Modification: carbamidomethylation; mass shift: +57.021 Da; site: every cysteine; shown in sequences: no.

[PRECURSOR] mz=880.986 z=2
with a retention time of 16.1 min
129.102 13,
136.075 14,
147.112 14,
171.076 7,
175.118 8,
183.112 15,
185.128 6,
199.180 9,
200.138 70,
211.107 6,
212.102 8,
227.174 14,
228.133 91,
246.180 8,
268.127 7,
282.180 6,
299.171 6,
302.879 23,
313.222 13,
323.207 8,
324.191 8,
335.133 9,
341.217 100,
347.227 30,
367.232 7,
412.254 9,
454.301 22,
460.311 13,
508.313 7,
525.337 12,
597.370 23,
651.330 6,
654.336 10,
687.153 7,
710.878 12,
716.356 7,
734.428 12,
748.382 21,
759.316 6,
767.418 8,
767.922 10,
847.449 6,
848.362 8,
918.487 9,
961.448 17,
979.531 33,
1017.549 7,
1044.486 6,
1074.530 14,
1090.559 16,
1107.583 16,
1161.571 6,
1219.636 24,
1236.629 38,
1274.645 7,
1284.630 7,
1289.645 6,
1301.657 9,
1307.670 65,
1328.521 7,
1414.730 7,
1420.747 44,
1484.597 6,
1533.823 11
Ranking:
1) NLLLAEQGSTHHITVK (0.99)
Theoretical neutral mass: 1759.9581 Da
Explained intensity: 74%
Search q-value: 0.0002
Protein match: Desmoplakin (Dsp, E9Q557)
Residues: 702-717
Organism: Mus musculus
Neutral mass: 1759.957 Da
Order not fixed by the main ion series: N1-L2, G8-T10
Labelled peaks:
mz,ion
341.217,b(3)+
228.133,b(2)+
200.138,a(2)+
1307.670,y(12)+
1420.747,y(13)+
1236.629,y(11)+
979.531,y(9)+
347.227,y(3)+
597.370,y(5)+
454.301,b(4)+
1090.559,y(10)-NH3+
1107.583,y(10)+
147.112,y(1)+
227.174,int(LL)
129.102,y(1)-H2O+
313.222,a(3)+
460.311,y(4)+
525.337,b(5)+
710.878,y(13)++
734.428,y(6)+
1533.823,y(14)+
654.336,y(12)++
767.922,y(14)++ iso1
199.180,int(LL-CO)
1301.657,b(12)+
767.418,y(14)++
324.191,b(3)-NH3+
323.207,b(3)-H2O+
246.180,y(2)+
508.313,b(5)-NH3+
1414.730,b(13)+
1284.630,b(12)-NH3+
1289.645,y(12)-H2O+
211.107,b(2)-NH3+
651.330,b(12)++
185.128,int(LA)

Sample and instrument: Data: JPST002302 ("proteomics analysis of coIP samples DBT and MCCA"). Taxon: Mus musculus. Digested with trypsin. The spectra come from Q Exactive, and fragmentation was by HCD.